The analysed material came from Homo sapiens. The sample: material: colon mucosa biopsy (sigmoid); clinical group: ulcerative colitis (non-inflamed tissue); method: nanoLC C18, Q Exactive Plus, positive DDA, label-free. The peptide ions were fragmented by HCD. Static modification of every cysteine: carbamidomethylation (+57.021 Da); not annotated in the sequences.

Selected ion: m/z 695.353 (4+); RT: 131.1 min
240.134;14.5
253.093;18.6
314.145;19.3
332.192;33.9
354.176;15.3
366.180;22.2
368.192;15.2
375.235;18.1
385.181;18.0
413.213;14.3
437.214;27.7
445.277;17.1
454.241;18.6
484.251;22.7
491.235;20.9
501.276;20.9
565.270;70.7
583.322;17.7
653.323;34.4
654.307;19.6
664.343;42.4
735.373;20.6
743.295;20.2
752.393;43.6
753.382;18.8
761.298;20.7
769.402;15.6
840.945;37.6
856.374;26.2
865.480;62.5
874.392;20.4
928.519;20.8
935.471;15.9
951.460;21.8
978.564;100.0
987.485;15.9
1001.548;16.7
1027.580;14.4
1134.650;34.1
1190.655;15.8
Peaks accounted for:
b2	253.093
int GNAA	314.145
y3	332.192
int PGAQ	354.176
b3	366.180
b7(2+)	368.192
b4	437.214
y4	445.277
int PGAQH	491.235
b5	565.270
b13-H2O(2+)	653.323
b6	664.343
b7	735.373
y17(2+)	840.945
y10	928.519
b9	951.460
y11	1027.580
y12	1190.655
Proposed peptide: HDIAQVASEFPGAQHYVGGNAALIGQK [very high]
Mods: none; Monoisotopic mass: 2777.3885 Da; Backbone bonds with an ion: 13 of 26; From protein: ADP-dependent glucokinase (ADPGK, Q9BRR6); Residues: 140-166; Neutral mass: 2777.383 Da